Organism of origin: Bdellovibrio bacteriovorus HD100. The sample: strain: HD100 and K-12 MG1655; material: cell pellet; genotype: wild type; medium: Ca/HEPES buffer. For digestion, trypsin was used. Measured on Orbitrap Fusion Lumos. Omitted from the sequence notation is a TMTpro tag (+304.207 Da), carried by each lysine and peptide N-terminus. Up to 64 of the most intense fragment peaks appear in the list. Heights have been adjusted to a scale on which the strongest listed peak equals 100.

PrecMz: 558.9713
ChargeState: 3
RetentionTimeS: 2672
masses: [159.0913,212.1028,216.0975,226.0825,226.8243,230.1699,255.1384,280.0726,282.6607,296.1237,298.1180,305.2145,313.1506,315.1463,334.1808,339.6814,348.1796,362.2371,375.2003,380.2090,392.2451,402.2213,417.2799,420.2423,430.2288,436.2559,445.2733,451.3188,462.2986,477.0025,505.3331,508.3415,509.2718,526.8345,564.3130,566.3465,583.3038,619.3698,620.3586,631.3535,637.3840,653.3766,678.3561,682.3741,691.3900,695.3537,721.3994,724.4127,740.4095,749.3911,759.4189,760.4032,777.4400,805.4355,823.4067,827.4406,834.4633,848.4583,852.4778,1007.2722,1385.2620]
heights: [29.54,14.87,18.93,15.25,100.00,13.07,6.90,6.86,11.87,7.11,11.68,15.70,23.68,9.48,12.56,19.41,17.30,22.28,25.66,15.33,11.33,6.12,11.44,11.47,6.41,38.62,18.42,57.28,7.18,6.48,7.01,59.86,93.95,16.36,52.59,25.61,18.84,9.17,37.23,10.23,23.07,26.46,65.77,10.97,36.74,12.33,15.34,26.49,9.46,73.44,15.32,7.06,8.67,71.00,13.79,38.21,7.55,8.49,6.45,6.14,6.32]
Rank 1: MQNAVSSSDK, 0.99
Modified residues: only the fixed ones
Elemental formula: C57[13C]14H121N15[15N]4O24S
Calculated monoisotopic mass: 1673.8904 Da
Error: +1.0 ppm
Matched intensity: 31%
From protein: Cation efflux system protein (Bd0368, Q6MQU1)
Protein positions: 1-10
Species: Bdellovibrio bacteriovorus
Order taken from the database: none
Interpreted peaks: 451.3188: y1; 566.3465: y2; 653.3766: y3; 740.4095: y4; 827.4406: y5; 436.2559: b1; 564.3130: b2; 678.3561: b3; 749.3911: b4; 848.4583: b5; 721.3994: a4; 305.2145: whole tag
Apparently also in the isolation window: GM(ox)WQQSEGK (3+), giving 508.3415: y2; 509.2718: b2; 637.3840: y3; 695.3537: b3; 724.4127: y4; 823.4067: b4; 852.4778: y5